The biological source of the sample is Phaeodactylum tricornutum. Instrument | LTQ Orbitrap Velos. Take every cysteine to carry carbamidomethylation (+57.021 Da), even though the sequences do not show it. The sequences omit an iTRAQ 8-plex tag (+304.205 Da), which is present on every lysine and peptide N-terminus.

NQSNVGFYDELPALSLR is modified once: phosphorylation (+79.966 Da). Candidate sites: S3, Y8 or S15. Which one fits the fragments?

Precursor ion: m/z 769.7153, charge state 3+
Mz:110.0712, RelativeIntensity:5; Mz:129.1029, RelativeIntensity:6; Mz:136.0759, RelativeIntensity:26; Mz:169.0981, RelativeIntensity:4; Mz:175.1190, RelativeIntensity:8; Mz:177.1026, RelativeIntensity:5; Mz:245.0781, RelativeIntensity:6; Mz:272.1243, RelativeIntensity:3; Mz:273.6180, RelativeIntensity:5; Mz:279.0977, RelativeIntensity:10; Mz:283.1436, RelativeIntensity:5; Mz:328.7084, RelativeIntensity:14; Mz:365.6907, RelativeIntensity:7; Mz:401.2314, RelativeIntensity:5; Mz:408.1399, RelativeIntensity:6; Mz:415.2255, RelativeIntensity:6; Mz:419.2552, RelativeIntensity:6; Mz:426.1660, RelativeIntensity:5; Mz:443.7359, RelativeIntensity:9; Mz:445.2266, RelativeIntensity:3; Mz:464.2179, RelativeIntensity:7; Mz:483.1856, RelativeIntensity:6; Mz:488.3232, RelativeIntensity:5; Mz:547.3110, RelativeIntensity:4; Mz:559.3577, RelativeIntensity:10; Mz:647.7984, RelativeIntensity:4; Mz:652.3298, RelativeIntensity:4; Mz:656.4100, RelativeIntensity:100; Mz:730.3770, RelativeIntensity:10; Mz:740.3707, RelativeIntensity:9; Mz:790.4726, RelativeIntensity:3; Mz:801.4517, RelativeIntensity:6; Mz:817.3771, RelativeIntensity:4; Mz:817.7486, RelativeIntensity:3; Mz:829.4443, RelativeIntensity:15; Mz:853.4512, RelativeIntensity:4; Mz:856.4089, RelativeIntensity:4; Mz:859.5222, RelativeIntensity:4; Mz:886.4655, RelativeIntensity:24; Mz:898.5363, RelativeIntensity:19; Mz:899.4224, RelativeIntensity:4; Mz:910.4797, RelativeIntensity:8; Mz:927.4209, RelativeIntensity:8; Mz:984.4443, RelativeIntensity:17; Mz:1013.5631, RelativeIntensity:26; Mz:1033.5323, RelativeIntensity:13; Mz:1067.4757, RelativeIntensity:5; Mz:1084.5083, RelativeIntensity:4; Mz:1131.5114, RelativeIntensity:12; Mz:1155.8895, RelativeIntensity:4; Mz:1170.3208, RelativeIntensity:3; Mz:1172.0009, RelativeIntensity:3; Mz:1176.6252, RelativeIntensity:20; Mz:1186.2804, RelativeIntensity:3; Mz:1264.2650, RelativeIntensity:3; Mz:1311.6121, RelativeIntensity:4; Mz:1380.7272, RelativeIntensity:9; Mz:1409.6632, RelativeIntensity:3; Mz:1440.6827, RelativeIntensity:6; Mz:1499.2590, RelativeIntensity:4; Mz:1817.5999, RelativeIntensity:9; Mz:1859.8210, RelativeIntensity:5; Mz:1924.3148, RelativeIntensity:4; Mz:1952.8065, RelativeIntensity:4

The position is S3, as in NQS[Phospho]NVGFYDELPALSLR. Take b6+ at 984.4443, b7+ at 1131.5114 and y10+ at 1176.6252: this evidence fits S3 and not Y8. The observation of y6+ at 656.4100, y9+ at 1013.5631 and y10+ at 1176.6252 is consistent with S3 and inconsistent with S15.

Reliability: almost certain
Annotation: 656.4100 [y6+]; 136.0759 [immonium Y]; 1013.5631 [y9+]; 886.4655 [b6-H3PO4+]; 1176.6252 [y10+]; 898.5363 [y8+]; 984.4443 [b6+]; 829.4443 [b5-H3PO4+]; 328.7084 [y6++]; 1033.5323 [b7-H3PO4+]; 1131.5114 [b7+]; 730.3770 [b4-H3PO4+]; 559.3577 [y5+]; 279.0977 [YD internal]; 1380.7272 [y12+]; 175.1190 [y1+]; 927.4209 [b5+]; 483.1856 [GFYD internal]; 1440.6827 [b10-H3PO4+]; 245.0781 [DE internal]; 419.2552 [b1+]; 408.1399 [YDE internal]; 488.3232 [y4+]; 426.1660 [FYD internal]; 547.3110 [b2+]; 899.4224 [a5+]; 169.0981 [PA internal]